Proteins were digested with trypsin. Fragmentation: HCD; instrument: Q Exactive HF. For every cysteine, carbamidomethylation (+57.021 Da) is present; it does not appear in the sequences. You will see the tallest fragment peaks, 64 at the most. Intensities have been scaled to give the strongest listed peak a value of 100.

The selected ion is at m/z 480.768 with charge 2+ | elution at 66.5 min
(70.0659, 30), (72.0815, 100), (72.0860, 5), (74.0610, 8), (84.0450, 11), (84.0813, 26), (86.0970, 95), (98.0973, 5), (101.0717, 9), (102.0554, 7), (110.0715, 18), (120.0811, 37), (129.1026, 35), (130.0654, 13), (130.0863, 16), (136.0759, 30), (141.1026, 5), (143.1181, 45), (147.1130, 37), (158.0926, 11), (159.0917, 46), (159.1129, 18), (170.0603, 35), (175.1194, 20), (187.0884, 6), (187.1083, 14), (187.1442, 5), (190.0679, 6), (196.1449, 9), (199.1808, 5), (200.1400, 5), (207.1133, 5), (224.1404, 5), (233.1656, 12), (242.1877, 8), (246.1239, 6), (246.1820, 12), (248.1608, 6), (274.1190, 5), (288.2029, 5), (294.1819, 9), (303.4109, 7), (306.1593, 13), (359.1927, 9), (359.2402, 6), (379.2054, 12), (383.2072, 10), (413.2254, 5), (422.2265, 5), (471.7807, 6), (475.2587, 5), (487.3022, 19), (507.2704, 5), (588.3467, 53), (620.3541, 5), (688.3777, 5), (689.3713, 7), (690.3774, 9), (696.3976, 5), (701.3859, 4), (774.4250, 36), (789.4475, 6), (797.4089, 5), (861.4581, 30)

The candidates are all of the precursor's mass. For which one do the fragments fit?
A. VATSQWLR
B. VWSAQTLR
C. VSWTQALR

Best fit: C
b and y ions matched: 5 for A, 4 for B and 8 for C.

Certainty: 0.99
Peak identities: 72.0815 = imm V | 74.0610 = imm T | 84.0450 = imm Q-NH3 | 86.0970 = imm L/I | 101.0717 = imm Q | 158.0926 = y(1)-NH3 | 159.0917 = imm W | 159.1129 = a(2) | 175.1194 = y(1) | 187.1083 = b(2) | 246.1239 = internal SW-CO | 274.1190 = internal SW | 288.2029 = y(2) | 359.2402 = y(3) | 379.2054 = y(6)-NH3²⁺ | 422.2265 = y(7)-H2O²⁺ | 487.3022 = y(4) | 588.3467 = y(5) | 774.4250 = y(6) | 861.4581 = y(7)